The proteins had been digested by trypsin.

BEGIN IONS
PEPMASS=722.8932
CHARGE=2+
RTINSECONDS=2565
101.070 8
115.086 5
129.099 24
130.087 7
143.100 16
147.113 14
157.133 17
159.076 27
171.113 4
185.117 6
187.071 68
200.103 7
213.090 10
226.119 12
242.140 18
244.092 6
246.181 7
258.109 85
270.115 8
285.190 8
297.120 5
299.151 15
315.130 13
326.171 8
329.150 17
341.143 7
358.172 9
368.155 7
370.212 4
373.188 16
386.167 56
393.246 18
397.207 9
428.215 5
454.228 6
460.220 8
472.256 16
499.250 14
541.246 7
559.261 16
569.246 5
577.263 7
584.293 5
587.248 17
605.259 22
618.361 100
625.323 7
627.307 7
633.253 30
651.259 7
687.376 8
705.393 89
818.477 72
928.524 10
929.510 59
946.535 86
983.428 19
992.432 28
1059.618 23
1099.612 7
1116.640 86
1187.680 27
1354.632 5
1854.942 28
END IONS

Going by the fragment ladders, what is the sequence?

The neutral mass is 1443.772 Da for the 2+ precursor at m/z 722.8932.

Take water plus a proton (19.018) as the start and read the y series from the C-terminus:
y1 147.113: +128.095 = K
y2 246.181: +99.068 = V
y3 393.246: +147.065 = F
y5 618.361: +225.115 = a gap (could be P + Q, in either order)
y6 705.393: +87.032 = S
y7 818.477: +113.084 = L/I
y8 946.535: +128.058 = Q
y9 1059.618: +113.083 = L/I
y10 1116.640: +57.022 = G
y11 1187.680: +71.040 = A
Delta (MH+ - last y): 257.10 = a gap (could be A + W, or E + Q, in either order)

Start at 1.007 (a proton) and follow the b series from the N-terminus:
b ion 187.071: +186.064 = a gap (could be W, or A + D, or E + G, in either order)
b ion 258.109: +71.038 = A
b ion 386.167: +128.058 = a gap (could be Q, or A + G, in either order)
b ion 499.250: +113.083 = L/I
b ion 627.307: +128.057 = Q

These steps get as far as (186.064 Da)AAGLQLS(225.115 Da)FVK, leaving the gaps open. L stands for leucine or isoleucine, which have the same mass.

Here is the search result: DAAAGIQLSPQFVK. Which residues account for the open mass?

186.064: DA, 186.064 by calculation
225.115: PQ, 225.111 by calculation
Peptide mass: 1443.772 Da (calculated).

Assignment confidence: very high
Fragment matches:
y5: 618.361
y6: 705.393
y8: 946.535
y10: 1116.640
b3: 258.109
y7: 818.477
b2: 187.071
y8-NH3: 929.510
b5: 386.167
a2: 159.076
y11: 1187.680
y9: 1059.618
y3: 393.246
internal PQF: 373.188
internal PQFV: 472.256
y1: 147.113
b6: 499.250
internal PQ: 226.119
y8-H2O: 928.524
a5: 358.172
imm Q: 101.070
internal SPQF: 460.220
y6-H2O: 687.376
b5-H2O: 368.155
y2: 246.181
b7: 627.307
y10-NH3: 1099.612
y1-NH3: 130.087
internal AAG: 200.103
internal AGIQ: 370.212
internal GI: 171.113